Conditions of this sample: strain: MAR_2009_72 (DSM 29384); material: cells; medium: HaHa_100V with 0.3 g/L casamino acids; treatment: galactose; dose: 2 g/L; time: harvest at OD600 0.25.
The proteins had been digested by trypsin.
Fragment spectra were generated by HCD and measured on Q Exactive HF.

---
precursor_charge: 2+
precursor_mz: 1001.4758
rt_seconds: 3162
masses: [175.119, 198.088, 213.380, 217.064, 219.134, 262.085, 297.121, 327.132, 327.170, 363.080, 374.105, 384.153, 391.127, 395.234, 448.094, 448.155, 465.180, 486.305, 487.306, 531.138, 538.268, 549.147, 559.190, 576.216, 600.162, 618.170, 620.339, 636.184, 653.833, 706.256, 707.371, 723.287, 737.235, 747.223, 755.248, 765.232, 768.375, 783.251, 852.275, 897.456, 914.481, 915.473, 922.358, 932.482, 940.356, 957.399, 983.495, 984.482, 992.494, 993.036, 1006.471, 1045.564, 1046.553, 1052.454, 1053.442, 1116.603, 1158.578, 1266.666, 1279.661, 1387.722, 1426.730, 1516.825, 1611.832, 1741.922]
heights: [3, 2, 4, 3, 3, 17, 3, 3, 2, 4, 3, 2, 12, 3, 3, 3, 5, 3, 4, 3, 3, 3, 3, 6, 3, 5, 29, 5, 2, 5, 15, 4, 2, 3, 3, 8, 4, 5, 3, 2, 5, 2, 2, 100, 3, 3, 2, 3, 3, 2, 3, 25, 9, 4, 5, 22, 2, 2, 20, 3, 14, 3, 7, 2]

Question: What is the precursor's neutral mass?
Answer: 2000.937 Da, found by subtracting 1.00728 from the m/z and multiplying the difference by 2.

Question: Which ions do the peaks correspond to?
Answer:
- 395.234: y3 +TFK
- 620.339: y5 +PQ
- 707.371: y6 +S
- 932.482: y8 +PQ
- 1045.564: y9 +L
- 1116.603: y10 +A
- 1279.661: y11 +Y
- 1426.730: y12 +F
- 1611.832: y14 +GQ
- 262.085: b2 +M(+15.99)N
- 391.127: b3 +E
- 448.155: b4 +G
- 576.216: b5 +Q
- 723.287: b6 +F
- 914.481: y8-H2O
- 198.088: b2-CH4SO
- 327.132: b3-CH4SO
- 374.105: b3-NH3
- 384.153: b4-CH4SO
- 559.190: b5-NH3
- 706.256: b6-NH3
- 940.356: b8-NH3
- 1052.454: b9-H2O
- 1053.442: b9-NH3

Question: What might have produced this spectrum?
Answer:
1) M(+15.99)NEGQFYALPQSPQTFK (confidence 99%)

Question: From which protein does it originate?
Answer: Aspartate--tRNA ligase (aspS, A0ABY0UVU8, Maribacter dokdonensis), residues 185 to 201 (other genes whose proteins hold it: 1).

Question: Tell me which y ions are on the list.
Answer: y3, y5, y6, y8, y9, y10, y11, y12 and y14.